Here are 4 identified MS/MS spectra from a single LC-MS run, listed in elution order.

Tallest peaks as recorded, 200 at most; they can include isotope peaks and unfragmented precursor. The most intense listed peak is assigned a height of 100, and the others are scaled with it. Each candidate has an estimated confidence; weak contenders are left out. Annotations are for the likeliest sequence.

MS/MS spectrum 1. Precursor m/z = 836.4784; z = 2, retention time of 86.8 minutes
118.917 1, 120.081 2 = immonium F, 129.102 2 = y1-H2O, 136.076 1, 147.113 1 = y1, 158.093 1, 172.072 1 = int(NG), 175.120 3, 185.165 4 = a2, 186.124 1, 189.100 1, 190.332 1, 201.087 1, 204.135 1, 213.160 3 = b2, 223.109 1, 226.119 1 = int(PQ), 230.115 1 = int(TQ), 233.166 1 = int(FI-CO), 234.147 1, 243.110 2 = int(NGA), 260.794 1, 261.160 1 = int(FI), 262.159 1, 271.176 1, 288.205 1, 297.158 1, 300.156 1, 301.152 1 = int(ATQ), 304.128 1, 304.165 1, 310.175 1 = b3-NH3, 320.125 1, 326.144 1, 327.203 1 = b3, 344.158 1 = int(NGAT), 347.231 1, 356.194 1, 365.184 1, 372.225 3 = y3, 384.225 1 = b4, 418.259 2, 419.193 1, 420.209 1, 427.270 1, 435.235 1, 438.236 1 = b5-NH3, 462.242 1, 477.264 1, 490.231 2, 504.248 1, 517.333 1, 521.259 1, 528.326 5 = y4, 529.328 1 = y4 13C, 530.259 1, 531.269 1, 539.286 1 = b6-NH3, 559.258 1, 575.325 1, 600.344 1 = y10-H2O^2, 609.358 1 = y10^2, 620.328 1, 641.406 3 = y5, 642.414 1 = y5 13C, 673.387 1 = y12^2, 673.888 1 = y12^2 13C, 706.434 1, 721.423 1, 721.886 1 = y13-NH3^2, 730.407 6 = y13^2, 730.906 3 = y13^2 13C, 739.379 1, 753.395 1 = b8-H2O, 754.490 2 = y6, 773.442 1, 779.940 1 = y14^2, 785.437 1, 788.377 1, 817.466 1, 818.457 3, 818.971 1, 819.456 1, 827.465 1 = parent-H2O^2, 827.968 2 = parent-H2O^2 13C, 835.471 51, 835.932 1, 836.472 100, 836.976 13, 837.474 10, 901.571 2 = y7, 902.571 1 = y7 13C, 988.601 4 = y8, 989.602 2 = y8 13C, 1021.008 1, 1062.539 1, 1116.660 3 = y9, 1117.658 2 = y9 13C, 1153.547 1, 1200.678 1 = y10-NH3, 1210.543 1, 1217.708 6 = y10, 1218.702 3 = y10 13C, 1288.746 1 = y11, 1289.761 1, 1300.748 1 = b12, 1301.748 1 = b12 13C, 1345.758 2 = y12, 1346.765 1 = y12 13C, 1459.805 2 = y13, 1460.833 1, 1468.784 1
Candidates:
  LVNGATQSFIIRPQK 0.90
Species: Mus musculus
Neutral mass: 1670.942 Da
Likely interfering peptide: RPNSGSLIQVVTTDGK, charge 2, m/z 836.46; its peaks: 204.135 y2; 420.209 y4; 521.259 y5; 620.328 y6; 1468.784 b14

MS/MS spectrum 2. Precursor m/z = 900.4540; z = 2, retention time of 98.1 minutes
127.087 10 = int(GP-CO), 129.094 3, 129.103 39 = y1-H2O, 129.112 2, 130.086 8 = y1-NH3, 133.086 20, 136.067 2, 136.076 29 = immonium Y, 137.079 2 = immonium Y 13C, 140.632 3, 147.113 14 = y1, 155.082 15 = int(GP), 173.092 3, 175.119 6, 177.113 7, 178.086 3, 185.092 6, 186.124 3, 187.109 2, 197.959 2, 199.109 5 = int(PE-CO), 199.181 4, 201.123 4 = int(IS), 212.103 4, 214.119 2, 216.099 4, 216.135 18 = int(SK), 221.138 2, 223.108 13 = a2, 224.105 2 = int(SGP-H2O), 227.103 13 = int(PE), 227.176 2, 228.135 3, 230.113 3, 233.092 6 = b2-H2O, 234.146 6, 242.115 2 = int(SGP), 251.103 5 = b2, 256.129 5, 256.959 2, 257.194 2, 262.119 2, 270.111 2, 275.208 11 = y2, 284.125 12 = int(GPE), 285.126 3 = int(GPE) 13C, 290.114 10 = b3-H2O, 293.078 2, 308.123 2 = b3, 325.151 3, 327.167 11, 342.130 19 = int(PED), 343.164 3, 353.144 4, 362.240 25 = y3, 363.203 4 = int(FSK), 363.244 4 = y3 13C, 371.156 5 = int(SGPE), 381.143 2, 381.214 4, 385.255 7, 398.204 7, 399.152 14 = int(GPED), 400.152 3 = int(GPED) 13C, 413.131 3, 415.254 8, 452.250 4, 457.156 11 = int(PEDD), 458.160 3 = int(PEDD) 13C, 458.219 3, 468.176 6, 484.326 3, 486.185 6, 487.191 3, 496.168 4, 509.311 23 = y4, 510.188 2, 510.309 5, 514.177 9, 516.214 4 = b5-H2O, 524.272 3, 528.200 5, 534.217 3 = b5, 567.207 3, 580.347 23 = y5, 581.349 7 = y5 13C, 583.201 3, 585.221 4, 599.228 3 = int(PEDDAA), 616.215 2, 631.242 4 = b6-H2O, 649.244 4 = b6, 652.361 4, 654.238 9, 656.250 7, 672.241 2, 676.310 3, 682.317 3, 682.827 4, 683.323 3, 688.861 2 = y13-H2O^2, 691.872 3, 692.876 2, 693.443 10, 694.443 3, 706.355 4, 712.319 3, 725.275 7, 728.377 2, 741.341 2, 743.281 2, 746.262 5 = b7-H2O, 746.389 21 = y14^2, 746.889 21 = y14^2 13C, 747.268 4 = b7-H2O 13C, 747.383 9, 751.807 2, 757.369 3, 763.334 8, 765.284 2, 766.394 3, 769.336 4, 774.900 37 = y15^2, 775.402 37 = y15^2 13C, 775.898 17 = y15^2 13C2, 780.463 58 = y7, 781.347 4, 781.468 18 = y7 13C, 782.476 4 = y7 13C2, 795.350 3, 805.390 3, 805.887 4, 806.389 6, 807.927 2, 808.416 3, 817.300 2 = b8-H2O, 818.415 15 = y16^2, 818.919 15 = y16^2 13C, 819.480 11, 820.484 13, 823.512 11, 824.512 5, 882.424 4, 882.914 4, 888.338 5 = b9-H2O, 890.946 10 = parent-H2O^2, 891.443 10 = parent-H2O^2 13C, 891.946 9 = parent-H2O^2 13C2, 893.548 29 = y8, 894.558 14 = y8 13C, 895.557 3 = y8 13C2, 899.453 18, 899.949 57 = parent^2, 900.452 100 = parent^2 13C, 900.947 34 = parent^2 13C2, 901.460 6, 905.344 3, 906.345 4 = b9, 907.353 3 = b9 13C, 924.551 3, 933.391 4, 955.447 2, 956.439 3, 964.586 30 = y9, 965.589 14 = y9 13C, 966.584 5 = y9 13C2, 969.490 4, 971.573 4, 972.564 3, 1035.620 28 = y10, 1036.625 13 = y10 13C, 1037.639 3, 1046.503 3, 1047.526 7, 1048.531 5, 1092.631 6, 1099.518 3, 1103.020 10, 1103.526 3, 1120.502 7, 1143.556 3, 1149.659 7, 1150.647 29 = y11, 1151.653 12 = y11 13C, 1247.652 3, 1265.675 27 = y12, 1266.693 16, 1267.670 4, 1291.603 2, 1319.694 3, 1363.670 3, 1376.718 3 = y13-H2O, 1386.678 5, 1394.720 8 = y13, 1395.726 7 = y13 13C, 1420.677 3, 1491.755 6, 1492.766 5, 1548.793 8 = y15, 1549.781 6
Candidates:
  YSGPEDDAAISLAFSKK via the M+1 peak 0.90
Neutral mass: 1798.893 Da (M+1 peak)

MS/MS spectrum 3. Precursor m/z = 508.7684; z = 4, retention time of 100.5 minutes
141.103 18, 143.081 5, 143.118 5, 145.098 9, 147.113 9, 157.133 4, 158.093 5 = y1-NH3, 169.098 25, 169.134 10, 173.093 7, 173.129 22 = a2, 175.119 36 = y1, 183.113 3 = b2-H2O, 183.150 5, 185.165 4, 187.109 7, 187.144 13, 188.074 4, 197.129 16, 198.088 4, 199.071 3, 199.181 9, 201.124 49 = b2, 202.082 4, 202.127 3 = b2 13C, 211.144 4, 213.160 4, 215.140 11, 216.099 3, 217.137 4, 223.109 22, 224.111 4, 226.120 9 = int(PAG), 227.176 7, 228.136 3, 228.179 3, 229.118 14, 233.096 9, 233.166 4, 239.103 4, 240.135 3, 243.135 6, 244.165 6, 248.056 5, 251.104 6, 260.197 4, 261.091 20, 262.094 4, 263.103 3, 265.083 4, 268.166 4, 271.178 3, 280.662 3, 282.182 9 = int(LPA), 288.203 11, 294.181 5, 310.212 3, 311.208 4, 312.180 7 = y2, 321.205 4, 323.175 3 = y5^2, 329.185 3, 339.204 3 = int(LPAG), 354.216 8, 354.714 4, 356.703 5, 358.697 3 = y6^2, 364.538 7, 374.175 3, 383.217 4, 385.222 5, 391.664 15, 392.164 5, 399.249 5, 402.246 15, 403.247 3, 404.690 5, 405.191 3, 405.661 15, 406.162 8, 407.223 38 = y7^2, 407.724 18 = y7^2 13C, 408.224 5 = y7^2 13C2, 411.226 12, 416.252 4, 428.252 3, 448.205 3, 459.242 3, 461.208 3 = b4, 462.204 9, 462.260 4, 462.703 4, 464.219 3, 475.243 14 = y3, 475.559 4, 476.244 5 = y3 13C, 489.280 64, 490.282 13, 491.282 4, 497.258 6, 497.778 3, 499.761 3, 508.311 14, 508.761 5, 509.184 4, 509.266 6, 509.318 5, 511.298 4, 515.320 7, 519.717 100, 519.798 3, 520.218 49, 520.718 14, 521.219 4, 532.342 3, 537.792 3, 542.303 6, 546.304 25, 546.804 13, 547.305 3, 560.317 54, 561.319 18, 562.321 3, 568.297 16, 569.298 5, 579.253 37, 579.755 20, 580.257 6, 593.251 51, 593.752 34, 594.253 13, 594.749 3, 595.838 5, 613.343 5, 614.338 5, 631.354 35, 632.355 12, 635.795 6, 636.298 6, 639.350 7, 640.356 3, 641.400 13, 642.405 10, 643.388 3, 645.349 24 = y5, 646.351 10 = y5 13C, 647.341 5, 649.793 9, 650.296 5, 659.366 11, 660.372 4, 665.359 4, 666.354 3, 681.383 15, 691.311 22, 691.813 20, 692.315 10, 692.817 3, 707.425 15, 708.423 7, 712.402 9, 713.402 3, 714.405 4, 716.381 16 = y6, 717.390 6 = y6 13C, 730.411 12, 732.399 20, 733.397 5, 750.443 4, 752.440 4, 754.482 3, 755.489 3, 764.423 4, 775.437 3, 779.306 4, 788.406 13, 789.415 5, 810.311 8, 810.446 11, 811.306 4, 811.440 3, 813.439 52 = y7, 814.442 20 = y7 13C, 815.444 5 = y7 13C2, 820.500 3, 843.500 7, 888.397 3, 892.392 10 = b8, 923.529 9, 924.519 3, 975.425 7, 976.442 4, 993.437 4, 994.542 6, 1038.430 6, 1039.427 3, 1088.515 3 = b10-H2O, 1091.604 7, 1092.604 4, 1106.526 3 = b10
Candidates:
  ISMEKGDMITLPAGIYHR 0.90
Species: Mus musculus
Neutral mass: 2031.044 Da
Likely interfering peptide: KISSVQSIVPALEIANAHR, charge 4, m/z 509.05; its peaks: 383.217 y3; 416.252 b4; 497.258 y4; 515.320 b5; 568.297 y5; 681.383 y6; 730.411 b7; 843.500 b8; 994.542 y9; 1091.604 y10

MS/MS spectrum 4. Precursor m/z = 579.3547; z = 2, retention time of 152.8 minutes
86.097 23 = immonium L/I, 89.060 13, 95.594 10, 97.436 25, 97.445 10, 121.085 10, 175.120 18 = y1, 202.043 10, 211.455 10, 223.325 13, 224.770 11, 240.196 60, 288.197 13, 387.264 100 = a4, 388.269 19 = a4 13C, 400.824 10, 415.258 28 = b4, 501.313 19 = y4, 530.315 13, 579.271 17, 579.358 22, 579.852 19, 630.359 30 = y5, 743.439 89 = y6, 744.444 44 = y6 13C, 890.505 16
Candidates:
  SLLTIEKTPR 0.90
Species: Mus musculus
Neutral mass: 1156.695 Da

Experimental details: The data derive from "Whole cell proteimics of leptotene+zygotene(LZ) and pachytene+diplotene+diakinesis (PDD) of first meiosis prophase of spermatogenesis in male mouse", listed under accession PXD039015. The sample was obtained from Mus musculus. The proteins had been digested by trypsin. Instrument = Q Exactive Plus; fragmentation = HCD.